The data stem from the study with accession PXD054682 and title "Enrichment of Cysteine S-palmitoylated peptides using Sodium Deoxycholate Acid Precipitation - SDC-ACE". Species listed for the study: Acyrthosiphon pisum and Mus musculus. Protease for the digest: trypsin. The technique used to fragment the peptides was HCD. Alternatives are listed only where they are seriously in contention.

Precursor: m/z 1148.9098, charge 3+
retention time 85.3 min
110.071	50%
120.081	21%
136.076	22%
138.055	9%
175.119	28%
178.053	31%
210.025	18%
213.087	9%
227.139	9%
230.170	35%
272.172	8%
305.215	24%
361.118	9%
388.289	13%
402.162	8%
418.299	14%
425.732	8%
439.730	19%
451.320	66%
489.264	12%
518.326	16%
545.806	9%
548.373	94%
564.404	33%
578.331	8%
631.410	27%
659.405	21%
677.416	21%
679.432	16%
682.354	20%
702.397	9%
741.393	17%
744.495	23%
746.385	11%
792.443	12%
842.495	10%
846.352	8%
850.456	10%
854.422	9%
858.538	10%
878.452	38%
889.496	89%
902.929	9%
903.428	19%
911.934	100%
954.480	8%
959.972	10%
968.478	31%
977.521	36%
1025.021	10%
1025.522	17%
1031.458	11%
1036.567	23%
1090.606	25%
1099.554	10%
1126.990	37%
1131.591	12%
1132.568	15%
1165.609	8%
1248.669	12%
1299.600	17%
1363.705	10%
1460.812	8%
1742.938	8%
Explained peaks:
- 451.320: y(1) +K(tmtpro)
- 548.373: y(2) +P
- 677.416: y(3) +E
- 792.443: y(4) +D
- 889.496: y(5) +P
- 1036.567: y(6) +F
- 1165.609: y(7) +E
- 418.299: b(1) +(tmtpro)-L
- 578.331: b(2) +C(cam)
- 741.393: b(3) +Y
- 878.452: b(4) +H
- 439.730: b(4)^2
- 977.521: b(5) +V
- 489.264: b(5)^2
- 1090.606: b(6) +L
- 545.806: b(6)^2
- 1248.669: b(8) +GT
- 1363.705: b(9) +D
- 682.354: b(9)^2
- 746.385: b(10)^2 +Q
- 854.422: b(12)^2 +SE
- 911.934: b(13)^2 +D
- 968.478: b(14)^2 +I
- 1025.021: b(15)^2 +L
- 659.405: y(3)-H2O
- 902.929: b(13)-H2O^2
- 903.428: b(13)-NH3^2
- 959.972: b(14)-NH3^2
- 850.456: a(4)
- 213.087: int(PD)
- 361.118: int(C(cam)AE)
- 402.162: int(GTDQ)
- 110.071: imm H
- 120.081: imm F
- 136.076: imm Y
- 305.215: whole tag
- 1025.522: b(15)^2+i
What it could be:
* (tmtpro)-LC(cam)YHVLGTDQSEDILC(cam)AEFPDEPK(tmtpro) (confidence 99%)
Modified residues: a TMTpro tag on the N-terminus, carbamidomethylation on C2, carbamidomethylation on C16 and a TMTpro tag on K24
Bond coverage: 20 of 23
Taxon: Mus musculus
Order not shown by the fragments: G7-T8, S11-E12, C16-A17